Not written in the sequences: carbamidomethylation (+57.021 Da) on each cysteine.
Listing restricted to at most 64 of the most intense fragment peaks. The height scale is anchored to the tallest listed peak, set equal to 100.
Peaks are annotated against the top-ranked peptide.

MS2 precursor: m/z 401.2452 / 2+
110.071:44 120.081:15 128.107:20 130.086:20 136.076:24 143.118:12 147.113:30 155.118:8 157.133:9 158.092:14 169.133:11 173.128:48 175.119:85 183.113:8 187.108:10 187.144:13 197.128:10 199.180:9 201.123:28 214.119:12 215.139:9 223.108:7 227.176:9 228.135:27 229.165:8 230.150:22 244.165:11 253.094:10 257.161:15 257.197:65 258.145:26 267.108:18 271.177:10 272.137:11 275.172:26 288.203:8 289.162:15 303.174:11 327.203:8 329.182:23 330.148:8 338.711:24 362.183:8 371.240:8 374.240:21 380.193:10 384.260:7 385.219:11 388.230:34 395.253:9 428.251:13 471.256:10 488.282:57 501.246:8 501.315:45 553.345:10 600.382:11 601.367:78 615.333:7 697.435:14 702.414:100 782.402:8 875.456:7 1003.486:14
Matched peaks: y1+ = 147.113 | y2+ = 275.172 | y3+ = 374.240 | y4+ = 488.282 | y5+ = 601.367 | y6+ = 702.414 | b2+ = 201.123 | b4+ = 428.251 | y1-NH3+ = 130.086 | y2-H2O+ = 257.161 | y2-NH3+ = 258.145 | y4-NH3+ = 471.256 | b2-H2O+ = 183.113 | a2+ = 173.128 | internal INV = 327.203 | internal TIN = 329.182
Suggested sequence: VTINVQK
Estimated probability: 99%
Alternatives: none close
Modified residues: none
Chemical formula: C35H64N10O11
Calculated mass: 800.4756 Da
Precursor mass error: +0.3 ppm
Matched intensity: 40%
Bond coverage: 6 of 6
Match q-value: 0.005
Precursor neutral mass: 800.476 Da
Specificity: one end was not made by the enzyme

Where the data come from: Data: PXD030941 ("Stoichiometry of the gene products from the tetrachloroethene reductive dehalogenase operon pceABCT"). Cleaved with trypsin. For these measurements the instrument was Orbitrap Exploris 480.